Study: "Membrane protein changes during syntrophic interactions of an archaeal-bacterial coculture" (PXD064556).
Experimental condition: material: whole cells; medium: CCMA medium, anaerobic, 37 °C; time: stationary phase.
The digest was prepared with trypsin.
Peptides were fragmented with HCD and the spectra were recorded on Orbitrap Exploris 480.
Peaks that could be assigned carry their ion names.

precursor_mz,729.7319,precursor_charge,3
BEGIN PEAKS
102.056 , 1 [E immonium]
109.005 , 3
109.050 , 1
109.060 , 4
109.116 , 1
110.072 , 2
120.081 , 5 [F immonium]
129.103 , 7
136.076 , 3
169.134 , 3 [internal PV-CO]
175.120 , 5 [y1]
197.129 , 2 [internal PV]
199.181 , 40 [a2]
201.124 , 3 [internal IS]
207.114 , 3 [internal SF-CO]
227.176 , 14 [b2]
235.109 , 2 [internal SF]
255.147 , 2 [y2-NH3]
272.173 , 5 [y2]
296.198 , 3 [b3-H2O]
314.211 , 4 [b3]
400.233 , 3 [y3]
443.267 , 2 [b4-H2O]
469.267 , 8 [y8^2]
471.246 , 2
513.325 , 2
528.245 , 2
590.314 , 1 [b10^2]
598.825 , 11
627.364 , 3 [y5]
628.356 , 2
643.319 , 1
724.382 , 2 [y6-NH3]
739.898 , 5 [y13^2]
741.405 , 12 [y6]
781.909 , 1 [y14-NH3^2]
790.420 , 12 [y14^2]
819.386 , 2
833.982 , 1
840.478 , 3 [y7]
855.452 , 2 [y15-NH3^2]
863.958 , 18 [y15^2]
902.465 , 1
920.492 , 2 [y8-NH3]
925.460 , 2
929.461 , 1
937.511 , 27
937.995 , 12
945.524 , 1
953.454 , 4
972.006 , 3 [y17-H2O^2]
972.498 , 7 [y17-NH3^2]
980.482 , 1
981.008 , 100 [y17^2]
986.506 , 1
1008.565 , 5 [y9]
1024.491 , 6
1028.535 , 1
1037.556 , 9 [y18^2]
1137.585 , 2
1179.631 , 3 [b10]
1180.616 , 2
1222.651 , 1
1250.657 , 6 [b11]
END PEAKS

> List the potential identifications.
IISFFTGRQEAPVNNIQPR
How sure: very strong

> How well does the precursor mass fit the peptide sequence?
The calculated m/z comes out at 729.7272, for an error of +6.5 ppm.